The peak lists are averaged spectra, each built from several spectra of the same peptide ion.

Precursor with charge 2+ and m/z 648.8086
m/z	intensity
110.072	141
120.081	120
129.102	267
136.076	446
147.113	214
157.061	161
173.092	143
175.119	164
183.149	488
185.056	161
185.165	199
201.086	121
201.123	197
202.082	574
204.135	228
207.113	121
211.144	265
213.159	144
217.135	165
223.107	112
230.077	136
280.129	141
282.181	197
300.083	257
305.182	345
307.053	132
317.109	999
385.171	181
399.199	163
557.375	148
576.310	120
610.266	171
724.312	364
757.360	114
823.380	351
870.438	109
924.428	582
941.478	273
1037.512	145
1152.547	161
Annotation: 129.10 (y1-H2O); 147.11 (y1); 185.06 (b2-NH3); 202.08 (b2); 204.14 (y2); 300.08 (b3-NH3); 305.18 (y3); 317.11 (b3)
Top candidate: SNDLTVNC[Dioxidation]LTGK (highly likely, 90%)
Backbone bonds with an ion: 5 of 11
Residues whose order the peaks leave open: S1-N2, L4-L9

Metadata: Origin (species): Escherichia coli. Fragmentation by HCD.